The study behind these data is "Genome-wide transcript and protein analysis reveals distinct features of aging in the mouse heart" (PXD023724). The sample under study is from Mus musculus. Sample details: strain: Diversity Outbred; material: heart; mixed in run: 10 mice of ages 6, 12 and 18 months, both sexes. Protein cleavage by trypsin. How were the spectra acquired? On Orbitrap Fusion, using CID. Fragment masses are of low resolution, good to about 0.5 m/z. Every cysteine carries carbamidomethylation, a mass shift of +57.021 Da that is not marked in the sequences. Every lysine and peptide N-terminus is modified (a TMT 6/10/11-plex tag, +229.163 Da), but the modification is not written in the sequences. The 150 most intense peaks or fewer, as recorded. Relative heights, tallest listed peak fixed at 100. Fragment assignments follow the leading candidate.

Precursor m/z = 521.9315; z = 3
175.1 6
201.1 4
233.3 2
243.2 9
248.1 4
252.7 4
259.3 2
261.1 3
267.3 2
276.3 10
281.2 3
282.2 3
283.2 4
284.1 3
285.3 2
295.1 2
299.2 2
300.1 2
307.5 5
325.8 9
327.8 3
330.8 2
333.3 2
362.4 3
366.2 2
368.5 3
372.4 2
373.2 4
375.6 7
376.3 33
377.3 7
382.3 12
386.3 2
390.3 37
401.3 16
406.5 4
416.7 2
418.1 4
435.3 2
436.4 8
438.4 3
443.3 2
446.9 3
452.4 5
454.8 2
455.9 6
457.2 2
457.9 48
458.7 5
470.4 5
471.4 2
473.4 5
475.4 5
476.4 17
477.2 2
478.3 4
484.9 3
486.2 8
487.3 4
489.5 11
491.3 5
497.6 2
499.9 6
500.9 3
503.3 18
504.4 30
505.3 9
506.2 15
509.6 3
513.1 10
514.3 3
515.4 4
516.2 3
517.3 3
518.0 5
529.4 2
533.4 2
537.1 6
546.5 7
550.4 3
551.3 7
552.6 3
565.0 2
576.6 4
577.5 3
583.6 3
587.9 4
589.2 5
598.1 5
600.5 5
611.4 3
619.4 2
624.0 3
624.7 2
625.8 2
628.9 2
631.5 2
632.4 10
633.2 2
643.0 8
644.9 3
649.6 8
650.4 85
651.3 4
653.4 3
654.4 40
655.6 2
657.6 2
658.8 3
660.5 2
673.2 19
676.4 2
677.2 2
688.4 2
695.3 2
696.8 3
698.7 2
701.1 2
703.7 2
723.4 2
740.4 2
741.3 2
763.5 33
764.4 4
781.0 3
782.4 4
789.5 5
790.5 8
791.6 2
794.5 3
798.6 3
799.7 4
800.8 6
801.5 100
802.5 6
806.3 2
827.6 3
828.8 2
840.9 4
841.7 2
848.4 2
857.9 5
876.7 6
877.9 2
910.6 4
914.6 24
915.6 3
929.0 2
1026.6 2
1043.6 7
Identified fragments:
mz,ion
276.3,y2 +TR
390.3,y3 +N
650.4,y5 +EM
325.8,y5++
763.5,y6 +L
382.3,y6++
910.6,y7 +F
491.3,b2 +NF
654.4,b3 +Y
801.5,b4 +F
401.3,b4++
914.6,b5 +L
457.9,b5++
1043.6,b6 +E
503.3,y4-H2O
651.3,y5 iso1
655.6,b3 iso1
764.4,y6 iso1
802.5,b4 iso1
915.6,b5 iso1
Call: NFYFLEMNTR
Confidence: confident
Modifications: only the fixed ones
Calculated monoisotopic mass: 1562.7754 Da
Precursor error: -1.8 ppm
Explained intensity: 45%
Bond coverage: 7 of 9
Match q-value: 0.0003
Protein match: Propionyl-CoA carboxylase alpha chain, mitochondrial (Pcca, Q91ZA3)
Location: 340-349
Precursor neutral mass: 1562.773 Da